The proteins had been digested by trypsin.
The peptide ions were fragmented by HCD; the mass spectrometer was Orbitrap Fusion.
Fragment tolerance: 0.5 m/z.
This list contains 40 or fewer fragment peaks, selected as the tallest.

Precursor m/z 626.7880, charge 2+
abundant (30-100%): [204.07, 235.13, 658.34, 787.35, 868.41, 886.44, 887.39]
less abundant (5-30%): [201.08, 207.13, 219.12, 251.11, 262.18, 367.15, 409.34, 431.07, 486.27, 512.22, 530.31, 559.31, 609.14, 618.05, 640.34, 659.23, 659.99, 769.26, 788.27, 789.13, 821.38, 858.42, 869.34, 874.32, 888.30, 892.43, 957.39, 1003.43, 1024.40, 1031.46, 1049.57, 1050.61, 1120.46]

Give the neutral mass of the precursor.
Neutral mass: 1251.561 Da; formula: (m/z − 1.00728) × 2.

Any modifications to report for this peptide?
No modifications to list.

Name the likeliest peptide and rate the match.
1) DLKEGDEVYAN, 99%

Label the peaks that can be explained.
204.07 -> y2 | 367.15 -> y3 | 1024.40 -> y9 | 486.27 -> b4 | 658.34 -> b6 | 787.35 -> b7 | 886.44 -> b8 | 1049.57 -> b9 | 1120.46 -> b10 | 640.34 -> b6-H2O | 769.26 -> b7-H2O | 868.41 -> b8-H2O | 1031.46 -> b9-H2O | 201.08 -> a2 | 858.42 -> a8 | 618.05 -> parent-H2O^2 | 659.23 -> b6 isotope | 788.27 -> b7 isotope | 869.34 -> b8-H2O isotope | 887.39 -> b8 isotope | 1050.61 -> b9 isotope

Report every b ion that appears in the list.
b4, b6, b7, b8, b9 and b10.

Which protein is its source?
NADPH-dependent alkenal/one oxidoreductase, chloroplastic (AOR, Q9ZUC1), residues 157 to 167.

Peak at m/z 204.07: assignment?
The peak at m/z 204.07 comes from y2, that is, the last 2 residues (AN), charge 1+.

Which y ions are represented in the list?
y2, y3 and y9.